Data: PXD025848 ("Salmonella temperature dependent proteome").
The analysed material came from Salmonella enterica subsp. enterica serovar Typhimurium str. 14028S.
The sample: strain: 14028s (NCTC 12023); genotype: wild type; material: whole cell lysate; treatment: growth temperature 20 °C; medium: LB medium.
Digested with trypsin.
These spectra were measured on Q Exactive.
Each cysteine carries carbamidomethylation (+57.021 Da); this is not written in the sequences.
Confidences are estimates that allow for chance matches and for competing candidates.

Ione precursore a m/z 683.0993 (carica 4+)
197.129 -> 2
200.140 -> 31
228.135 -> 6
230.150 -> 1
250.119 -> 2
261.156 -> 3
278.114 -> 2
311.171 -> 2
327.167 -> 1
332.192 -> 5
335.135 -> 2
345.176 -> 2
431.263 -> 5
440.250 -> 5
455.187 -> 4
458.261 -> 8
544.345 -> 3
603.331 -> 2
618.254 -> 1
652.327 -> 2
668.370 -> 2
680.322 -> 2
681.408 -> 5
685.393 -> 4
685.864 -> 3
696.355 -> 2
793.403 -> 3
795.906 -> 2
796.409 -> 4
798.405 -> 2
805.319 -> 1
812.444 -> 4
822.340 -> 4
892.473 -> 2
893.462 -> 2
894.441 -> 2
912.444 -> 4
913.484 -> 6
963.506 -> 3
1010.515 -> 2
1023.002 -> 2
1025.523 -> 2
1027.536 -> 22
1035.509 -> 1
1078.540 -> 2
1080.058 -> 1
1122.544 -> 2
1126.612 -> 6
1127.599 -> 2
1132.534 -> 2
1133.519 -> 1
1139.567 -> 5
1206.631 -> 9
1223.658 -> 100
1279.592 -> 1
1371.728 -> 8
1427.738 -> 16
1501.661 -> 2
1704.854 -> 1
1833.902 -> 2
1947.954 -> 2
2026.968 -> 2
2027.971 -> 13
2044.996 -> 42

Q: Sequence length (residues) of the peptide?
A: The peptide is 25 residues long.

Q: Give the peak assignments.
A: 261.156 -> y2 +NK | 332.192 -> y3 +A | 431.263 -> y4 +V | 544.345 -> y5 +I | 681.408 -> y6 +H | 812.444 -> y7 +M | 913.484 -> y8 +T | 1027.536 -> y9 +N | 1126.612 -> y10 +V | 1223.658 -> y11 +P | 685.864 -> y12^2+ +F | 1427.738 -> y13 +G | 795.906 -> y14^2+ +Y | 1704.854 -> y15 +N | 1947.954 -> y18 +N[+0.9840]GA | 2044.996 -> y19 +P | 1023.002 -> y19^2+ | 796.409 -> y22^3+ +TKL | 228.135 -> b2 +NI | 685.393 -> b6 | 1025.523 -> b10 | 1139.567 -> b11 +N | 680.322 -> b13^2+ +YG | 1010.515 -> y9-NH3 | 1206.631 -> y11-NH3 | 603.331 -> y11-H2O^2+ | 2026.968 -> y19-H2O | 2027.971 -> y19-NH3 | 668.370 -> b6-NH3 | 1122.544 -> b11-NH3 | 200.140 -> a2 | 197.129 -> int. PV | 230.150 -> int. TK | 250.119 -> int. NY-CO | 278.114 -> int. NY | 311.171 -> int. PVN | 327.167 -> int. DTK-H2O | 335.135 -> int. NYG | 345.176 -> int. DTK | 455.187 -> int. PN[+0.9840]GAN | 458.261 -> int. IDTK | 618.254 -> int. PN[+0.9840]GANY

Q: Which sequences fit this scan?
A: NIDTKLPN[+0.9840]GANYGFPVNTMHIVANK
ID confidence: highly likely, 90%

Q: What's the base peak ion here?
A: The peak at m/z 1223.658 is assigned to y11, which represents the last 11 residues (PVNTMHIVANK), charge 1+.